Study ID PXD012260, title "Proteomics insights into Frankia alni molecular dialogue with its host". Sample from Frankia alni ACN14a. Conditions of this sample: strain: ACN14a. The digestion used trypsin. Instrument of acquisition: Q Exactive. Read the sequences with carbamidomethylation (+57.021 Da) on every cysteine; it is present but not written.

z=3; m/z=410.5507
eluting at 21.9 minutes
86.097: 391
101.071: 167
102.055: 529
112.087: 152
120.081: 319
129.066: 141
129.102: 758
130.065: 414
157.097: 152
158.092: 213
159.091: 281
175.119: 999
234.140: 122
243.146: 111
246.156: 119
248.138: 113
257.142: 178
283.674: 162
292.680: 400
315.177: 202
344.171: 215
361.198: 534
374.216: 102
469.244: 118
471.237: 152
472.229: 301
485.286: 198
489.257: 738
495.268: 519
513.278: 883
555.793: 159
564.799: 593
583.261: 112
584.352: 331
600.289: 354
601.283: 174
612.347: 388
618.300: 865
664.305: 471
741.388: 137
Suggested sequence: TGRPTVEQWR
Confidence: very high
Mass error: -0.8 ppm | Share of listed intensity explained: 68% | Bonds covered: 7 of 9 | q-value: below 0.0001 | Protein: Luciferase-like domain-containing protein (FRAAL3709, Q0RJG0) | Location: 268-277 | Organism: Frankia alni | Neutral mass: 1228.630 Da
Marked peaks: 175.119 y1, 513.278 b5, 618.300 y4, 489.257 y3, 564.799 y9++, 361.198 y2, 102.055 E immonium, 495.268 b5-H2O, 612.347 b6, 600.289 y4-H2O, 584.352 a6, 472.229 y3-NH3, 159.091 W immonium, 344.171 y2-NH3, 158.092 b3++, 315.177 b3, 485.286 a5, 257.142 b5++, 101.071 Q immonium, 555.793 y9-H2O++, 112.087 R-NH3 immonium, 741.388 b7, 248.138 b5-H2O++